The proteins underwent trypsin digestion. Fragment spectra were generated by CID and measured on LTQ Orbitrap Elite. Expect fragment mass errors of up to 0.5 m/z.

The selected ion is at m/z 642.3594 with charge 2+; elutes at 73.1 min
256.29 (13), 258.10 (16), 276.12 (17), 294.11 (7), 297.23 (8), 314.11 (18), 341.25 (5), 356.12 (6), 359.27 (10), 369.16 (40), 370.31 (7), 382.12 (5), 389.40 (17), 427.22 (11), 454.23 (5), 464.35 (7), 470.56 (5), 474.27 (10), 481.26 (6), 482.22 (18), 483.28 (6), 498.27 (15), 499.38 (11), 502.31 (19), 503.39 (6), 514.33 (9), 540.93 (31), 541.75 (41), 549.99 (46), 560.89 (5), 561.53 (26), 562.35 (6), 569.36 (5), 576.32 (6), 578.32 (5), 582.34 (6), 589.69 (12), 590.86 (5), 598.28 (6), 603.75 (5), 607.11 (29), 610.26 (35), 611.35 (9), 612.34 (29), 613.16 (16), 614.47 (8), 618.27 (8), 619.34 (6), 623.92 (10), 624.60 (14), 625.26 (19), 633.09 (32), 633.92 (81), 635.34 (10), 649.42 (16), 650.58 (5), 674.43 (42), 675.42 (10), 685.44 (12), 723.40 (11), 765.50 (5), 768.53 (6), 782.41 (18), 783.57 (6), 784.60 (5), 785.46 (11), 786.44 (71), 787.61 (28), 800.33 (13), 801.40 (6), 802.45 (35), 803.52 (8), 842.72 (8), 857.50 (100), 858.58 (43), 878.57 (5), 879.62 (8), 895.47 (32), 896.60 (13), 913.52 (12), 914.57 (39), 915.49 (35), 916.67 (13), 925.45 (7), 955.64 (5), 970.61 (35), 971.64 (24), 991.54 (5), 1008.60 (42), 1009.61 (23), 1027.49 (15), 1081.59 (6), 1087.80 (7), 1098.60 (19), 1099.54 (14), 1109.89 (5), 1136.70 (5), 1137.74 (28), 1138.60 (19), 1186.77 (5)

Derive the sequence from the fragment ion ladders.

A neutral mass of 1282.704 Da follows from the precursor at m/z 642.3594 with charge 2+.

With water plus a proton (19.018) as the starting point, the y ladder from the C-terminus reads:
y2 276.12: +257.10 = perhaps A + W, or C(+57.02) + P, or E + K/Q, or R + T (order unknown)
y4 502.31: +226.19 = perhaps E + P, or L/I + L/I (order unknown)
y5 649.42: +147.11 = F
y6 786.44: +137.02 = H
y7 857.50: +71.06 = A
y8 970.61: +113.11 = L/I
y9 1098.60: +127.99 = K/Q
Subtracting the last y ion from MH+: 185.11 = perhaps A + N, or G + K/Q (order unknown)

In the b series, reading runs from the N-terminus and begins at a proton (1.007):
b ion 314.11: +313.10 = a stretch of undetermined residues
b ion 427.22: +113.11 = L/I
b ion 498.27: +71.05 = A
b ion 635.34: +137.07 = H
b ion 782.41: +147.07 = F
b ion 895.47: +113.06 = L/I
b ion 1008.60: +113.13 = L/I
b ion 1137.74: +129.14 = E
From the final b ion to the whole peptide (MH+ minus water): 127.96 = K/Q

That gives (185.11 Da)(K/Q)LAHFLLE(K/Q); these steps do not settle the rest. Leu and Ile weigh the same, so both are written L.

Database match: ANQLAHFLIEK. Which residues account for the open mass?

185.11 = AN (calculated 185.080)
The peptide's calculated mass is 1282.703 Da.

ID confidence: 99%
Peak annotations:
276.12  y2
502.31  y4
649.42  y5
786.44  y6
857.50  y7
970.61  y8
1098.60  y9
549.99  y9^2+
607.11  y10^2+
314.11  b3
427.22  b4
498.27  b5
635.34  b6
782.41  b7
895.47  b8
1008.60  b9
1137.74  b10
768.53  y6-H2O
1081.59  y9-NH3
481.26  b5-NH3
618.27  b6-NH3
991.54  b9-NH3
633.09  precursor-H2O^2+
503.39  y4 isotope
650.58  y5 isotope
783.57  b7 isotope
787.61  y6 isotope
858.58  y7 isotope
896.60  b8 isotope
971.64  y8 isotope
1009.61  b9 isotope
1099.54  y9 isotope
1138.60  b10 isotope